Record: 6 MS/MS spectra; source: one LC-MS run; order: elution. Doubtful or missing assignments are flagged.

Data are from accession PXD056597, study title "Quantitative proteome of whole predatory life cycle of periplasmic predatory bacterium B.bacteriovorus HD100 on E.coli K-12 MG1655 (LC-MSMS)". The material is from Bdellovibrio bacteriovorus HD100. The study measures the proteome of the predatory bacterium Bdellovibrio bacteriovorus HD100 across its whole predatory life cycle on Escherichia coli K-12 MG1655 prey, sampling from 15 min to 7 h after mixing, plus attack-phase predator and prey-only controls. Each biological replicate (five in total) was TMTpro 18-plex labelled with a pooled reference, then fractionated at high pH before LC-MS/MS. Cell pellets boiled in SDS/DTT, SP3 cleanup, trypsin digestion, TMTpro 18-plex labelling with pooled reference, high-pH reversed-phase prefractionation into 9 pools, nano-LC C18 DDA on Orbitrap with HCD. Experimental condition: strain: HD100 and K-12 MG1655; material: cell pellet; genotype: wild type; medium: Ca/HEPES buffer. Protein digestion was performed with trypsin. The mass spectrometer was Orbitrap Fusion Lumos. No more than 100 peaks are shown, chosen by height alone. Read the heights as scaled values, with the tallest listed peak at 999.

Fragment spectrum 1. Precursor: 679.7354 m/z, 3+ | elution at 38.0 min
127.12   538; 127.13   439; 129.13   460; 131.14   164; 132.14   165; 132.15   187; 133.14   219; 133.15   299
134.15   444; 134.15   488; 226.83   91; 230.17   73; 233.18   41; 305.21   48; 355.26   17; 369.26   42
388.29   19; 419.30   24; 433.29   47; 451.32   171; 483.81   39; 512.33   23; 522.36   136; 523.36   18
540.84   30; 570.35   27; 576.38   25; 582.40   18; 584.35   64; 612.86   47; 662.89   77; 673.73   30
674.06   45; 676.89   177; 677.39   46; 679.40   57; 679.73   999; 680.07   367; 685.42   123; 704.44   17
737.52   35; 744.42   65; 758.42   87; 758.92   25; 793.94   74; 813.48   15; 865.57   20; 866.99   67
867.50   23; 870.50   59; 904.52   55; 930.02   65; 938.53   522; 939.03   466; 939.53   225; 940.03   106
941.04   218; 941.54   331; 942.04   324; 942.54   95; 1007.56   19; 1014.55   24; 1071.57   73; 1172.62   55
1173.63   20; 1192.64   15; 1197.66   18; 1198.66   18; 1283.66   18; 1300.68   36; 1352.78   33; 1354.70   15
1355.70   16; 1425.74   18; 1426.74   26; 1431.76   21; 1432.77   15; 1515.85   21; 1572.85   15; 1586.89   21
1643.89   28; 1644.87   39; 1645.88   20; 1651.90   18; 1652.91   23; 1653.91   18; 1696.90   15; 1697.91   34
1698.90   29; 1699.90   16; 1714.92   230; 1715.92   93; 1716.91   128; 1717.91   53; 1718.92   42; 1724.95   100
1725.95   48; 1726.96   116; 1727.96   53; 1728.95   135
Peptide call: [TMTpro]-K[TMTpro]QTGGSGQYAK[TMTpro] - secure
Ions assigned: tag reporter at 127.12, tag reporter at 127.13, tag reporter at 129.13, tag reporter at 131.14, tag reporter at 132.14, tag reporter at 132.15, tag reporter at 133.14, tag reporter at 133.15, tag reporter at 134.15, tag reporter at 134.15, cleaved tag at 305.21, b1++ at 369.26, b2++ at 433.29, y1 at 451.32, b3++ at 483.81, b4++ at 512.33, y2 at 522.36, y2 13C at 523.36, b5++ at 540.84, b6++ at 584.35, b7++ at 612.86, precursor-H2O+++ at 673.73, precursor-NH3+++ at 674.06, b8++ at 676.89, b8++ 13C at 677.39, precursor+++ at 679.73, precursor+++ 13C at 680.07, y3 at 685.42, b1 at 737.52, b9++ at 758.42, b9++ 13C at 758.92, b10++ at 793.94, y4 at 813.48, b2 at 865.57, y5 at 870.50, y7 at 1014.55, y8 at 1071.57, y9 at 1172.62, y9 13C at 1173.63, y10-NH3 at 1283.66, y10 at 1300.68, b8 at 1352.78, b9 at 1515.85, b10 at 1586.89

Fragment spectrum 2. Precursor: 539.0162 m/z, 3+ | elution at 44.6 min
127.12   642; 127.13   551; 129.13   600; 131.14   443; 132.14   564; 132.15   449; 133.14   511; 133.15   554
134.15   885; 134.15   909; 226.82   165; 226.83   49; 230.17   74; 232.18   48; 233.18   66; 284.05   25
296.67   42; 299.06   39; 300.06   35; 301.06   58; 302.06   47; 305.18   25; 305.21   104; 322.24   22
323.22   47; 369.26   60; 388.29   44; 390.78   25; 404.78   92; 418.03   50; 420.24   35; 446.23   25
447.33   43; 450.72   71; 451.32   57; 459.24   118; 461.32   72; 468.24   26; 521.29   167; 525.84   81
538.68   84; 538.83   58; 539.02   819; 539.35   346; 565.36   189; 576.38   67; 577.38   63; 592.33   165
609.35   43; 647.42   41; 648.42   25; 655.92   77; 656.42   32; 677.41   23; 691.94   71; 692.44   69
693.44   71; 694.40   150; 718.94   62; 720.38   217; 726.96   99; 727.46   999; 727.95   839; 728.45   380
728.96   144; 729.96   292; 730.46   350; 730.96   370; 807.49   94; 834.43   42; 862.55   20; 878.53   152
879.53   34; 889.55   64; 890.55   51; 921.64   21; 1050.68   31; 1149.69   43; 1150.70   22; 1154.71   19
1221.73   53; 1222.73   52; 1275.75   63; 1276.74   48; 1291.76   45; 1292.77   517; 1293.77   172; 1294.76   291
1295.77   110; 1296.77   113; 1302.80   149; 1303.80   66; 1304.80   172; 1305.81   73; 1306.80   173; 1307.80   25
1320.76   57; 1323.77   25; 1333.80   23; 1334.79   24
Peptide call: [TMTpro]-K[TMTpro]ALEGGK[TMTpro] - probable
Ions assigned: tag reporter at 127.12, tag reporter at 127.13, tag reporter at 129.13, tag reporter at 131.14, tag reporter at 132.14, tag reporter at 132.15, tag reporter at 133.14, tag reporter at 133.15, tag reporter at 134.15, tag reporter at 134.15, cleaved tag at 305.21, b1++ at 369.26, b2++ at 404.78, y1 at 451.32, b3++ at 461.32, b4++ at 525.84, precursor+++ at 539.02, precursor+++ 13C at 539.35, y3 at 565.36, y4 at 694.40, y5 at 807.49, y6 at 878.53, y6 13C at 879.53, b3 at 921.64, b4 at 1050.68

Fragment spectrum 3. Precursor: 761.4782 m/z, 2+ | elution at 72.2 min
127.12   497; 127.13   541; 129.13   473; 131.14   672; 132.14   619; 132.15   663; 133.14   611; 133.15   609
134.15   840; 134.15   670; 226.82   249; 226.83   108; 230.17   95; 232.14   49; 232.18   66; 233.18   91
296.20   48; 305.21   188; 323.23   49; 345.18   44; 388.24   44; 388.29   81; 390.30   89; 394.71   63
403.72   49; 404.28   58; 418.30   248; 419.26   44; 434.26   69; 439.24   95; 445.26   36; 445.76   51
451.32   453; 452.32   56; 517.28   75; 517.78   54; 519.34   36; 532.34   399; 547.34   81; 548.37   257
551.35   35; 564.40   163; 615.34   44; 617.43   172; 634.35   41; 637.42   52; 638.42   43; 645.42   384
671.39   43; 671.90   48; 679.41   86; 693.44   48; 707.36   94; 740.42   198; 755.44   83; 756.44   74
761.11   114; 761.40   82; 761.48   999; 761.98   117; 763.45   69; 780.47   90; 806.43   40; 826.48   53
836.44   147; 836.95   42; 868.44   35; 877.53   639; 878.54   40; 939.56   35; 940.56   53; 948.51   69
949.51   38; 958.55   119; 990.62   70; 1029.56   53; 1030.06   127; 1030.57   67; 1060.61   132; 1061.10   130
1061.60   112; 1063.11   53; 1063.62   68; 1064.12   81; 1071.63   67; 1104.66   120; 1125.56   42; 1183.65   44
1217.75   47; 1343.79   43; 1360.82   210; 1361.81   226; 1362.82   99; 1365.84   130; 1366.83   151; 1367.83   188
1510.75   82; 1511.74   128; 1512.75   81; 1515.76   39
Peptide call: [TMTpro]-LNLPSEIK[TMTpro] - uncertain or [TMTpro]-LNIPSEIK[TMTpro] - uncertain
The I/L forms fit the peaks equally well.
Ions assigned (best match): tag reporter at 127.12, tag reporter at 127.13, tag reporter at 129.13, tag reporter at 131.14, tag reporter at 132.14, tag reporter at 132.15, tag reporter at 133.14, tag reporter at 133.15, tag reporter at 134.15, tag reporter at 134.15, cleaved tag at 305.21, a1 at 390.30, b1 at 418.30, y1 at 451.32, y1 13C at 452.32, b2 at 532.34, y2 at 564.40, a3 at 617.43, b3 at 645.42, y3 at 693.44, precursor++ at 761.48, precursor++ 13C at 761.98, y4-NH3 at 763.45, y5 at 877.53, y5 13C at 878.54, b6 at 958.55, y6 at 990.62, b7 at 1071.63, y7 at 1104.66

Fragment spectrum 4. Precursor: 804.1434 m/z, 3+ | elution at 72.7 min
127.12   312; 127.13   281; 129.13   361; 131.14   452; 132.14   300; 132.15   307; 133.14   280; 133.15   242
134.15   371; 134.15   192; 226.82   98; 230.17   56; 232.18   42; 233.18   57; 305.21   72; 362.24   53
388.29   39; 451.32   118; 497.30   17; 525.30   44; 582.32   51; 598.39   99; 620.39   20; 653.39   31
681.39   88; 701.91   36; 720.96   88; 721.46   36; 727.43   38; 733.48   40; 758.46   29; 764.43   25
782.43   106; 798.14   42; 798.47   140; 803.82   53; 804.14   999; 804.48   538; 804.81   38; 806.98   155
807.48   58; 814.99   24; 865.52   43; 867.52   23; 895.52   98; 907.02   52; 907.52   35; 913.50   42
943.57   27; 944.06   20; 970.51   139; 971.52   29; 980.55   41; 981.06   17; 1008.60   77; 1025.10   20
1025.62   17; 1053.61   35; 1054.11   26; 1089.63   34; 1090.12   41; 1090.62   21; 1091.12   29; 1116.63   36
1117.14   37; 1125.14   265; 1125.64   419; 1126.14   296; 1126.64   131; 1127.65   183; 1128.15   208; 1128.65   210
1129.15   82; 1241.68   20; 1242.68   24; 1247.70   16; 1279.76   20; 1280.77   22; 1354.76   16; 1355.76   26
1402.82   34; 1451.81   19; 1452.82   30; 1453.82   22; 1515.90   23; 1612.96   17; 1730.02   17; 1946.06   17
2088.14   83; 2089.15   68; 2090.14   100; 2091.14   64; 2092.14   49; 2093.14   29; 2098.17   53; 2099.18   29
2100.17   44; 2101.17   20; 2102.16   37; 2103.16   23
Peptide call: [TMTpro]-GYGVTIIK[TMTpro]GDAEFK[TMTpro] - secure
Ions assigned: tag reporter at 127.12, tag reporter at 127.13, tag reporter at 129.13, tag reporter at 131.14, tag reporter at 132.14, tag reporter at 132.15, tag reporter at 133.14, tag reporter at 133.15, tag reporter at 134.15, tag reporter at 134.15, cleaved tag at 305.21, b1 at 362.24, y1 at 451.32, a2 at 497.30, b2 at 525.30, b3 at 582.32, y2 at 598.39, a4 at 653.39, b4 at 681.39, y7++ at 701.91, b8++ at 720.96, b8++ 13C at 721.46, y3 at 727.43, y8++ at 758.46, b5-H2O at 764.43, b5 at 782.43, precursor-H2O+++ at 798.14, y4 at 798.47, precursor+++ at 804.14, precursor+++ 13C at 804.48, precursor+++ 13C2 at 804.81, b10++ at 806.98, b10++ 13C at 807.48, y9++ at 814.99, y10++ at 865.52, a6 at 867.52, b6 at 895.52, b12++ at 907.02, b12++ 13C at 907.52, y5 at 913.50, y12++ at 943.57, y12++ 13C at 944.06, y6 at 970.51, y6 13C at 971.52, b13++ at 980.55, b13++ 13C at 981.06, b7 at 1008.60, y13++ at 1025.10, y7 at 1402.82, y8 at 1515.90, b10 at 1612.96, y10 at 1730.02

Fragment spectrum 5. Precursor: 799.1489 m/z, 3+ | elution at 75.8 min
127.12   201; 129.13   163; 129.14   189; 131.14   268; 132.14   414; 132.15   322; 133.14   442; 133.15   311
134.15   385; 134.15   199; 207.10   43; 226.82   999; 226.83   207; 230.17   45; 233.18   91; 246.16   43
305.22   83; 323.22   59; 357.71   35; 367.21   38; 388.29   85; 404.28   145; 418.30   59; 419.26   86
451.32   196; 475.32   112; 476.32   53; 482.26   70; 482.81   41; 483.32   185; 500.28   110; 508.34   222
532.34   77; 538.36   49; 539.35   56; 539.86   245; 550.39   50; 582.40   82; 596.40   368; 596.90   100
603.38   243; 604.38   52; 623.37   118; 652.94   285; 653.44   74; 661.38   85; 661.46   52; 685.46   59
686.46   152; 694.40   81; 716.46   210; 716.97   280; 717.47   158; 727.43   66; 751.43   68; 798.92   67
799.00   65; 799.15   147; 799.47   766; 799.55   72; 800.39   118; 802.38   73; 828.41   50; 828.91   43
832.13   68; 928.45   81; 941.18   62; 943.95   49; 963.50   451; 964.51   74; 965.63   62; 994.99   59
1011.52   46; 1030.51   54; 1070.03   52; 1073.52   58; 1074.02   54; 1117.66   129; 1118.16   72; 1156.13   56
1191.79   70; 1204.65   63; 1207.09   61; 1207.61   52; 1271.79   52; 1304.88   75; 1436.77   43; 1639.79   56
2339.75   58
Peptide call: [TMTpro]-IK[TMTpro]DLILQPDQDGK[TMTpro] - secure
Ions assigned: tag reporter at 127.12, tag reporter at 129.13, tag reporter at 129.14, tag reporter at 131.14, tag reporter at 132.14, tag reporter at 132.15, tag reporter at 133.14, tag reporter at 133.15, tag reporter at 134.15, tag reporter at 134.15, cleaved tag at 305.22, y4-H2O++ at 367.21, b1 at 418.30, y1 at 451.32, y6++ at 482.26, b3++ at 483.32, y2 at 508.34, b4++ at 539.86, b5++ at 596.40, b5++ 13C at 596.90, y3 at 623.37, b6++ at 652.94, b6++ 13C at 653.44, b7++ at 716.97, b7++ 13C at 717.47, y4 at 751.43, precursor+++ at 799.15, y6 at 963.50, y6 13C at 964.51, b3 at 965.63, b5 at 1191.79, y8 at 1204.65, b6 at 1304.88

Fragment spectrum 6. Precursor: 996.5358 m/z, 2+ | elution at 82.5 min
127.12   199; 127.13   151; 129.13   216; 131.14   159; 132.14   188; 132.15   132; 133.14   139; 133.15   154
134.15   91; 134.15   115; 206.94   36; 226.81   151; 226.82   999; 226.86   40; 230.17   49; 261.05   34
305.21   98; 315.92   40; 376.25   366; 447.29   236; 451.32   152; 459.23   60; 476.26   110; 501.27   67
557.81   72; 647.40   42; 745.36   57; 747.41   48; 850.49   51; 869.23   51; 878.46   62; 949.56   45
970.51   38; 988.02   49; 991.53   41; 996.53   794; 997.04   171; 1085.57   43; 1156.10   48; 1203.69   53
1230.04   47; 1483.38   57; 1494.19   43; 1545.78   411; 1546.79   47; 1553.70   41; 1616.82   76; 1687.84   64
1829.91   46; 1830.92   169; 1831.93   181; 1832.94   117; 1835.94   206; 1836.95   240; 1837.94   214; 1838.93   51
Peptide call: [TMTpro]-AAPNTNQLMASLPFGR - probable
Ions assigned: tag reporter at 127.12, tag reporter at 127.13, tag reporter at 129.13, tag reporter at 131.14, tag reporter at 132.14, tag reporter at 132.15, tag reporter at 133.14, tag reporter at 133.15, tag reporter at 134.15, tag reporter at 134.15, cleaved tag at 305.21, b1 at 376.25, b2 at 447.29, y4-NH3 at 459.23, y4 at 476.26, y7 at 747.41, y8 at 878.46, precursor-NH3++ at 988.02, precursor++ at 996.53, precursor++ 13C at 997.04, y14 at 1545.78, y14 13C at 1546.79, y15 at 1616.82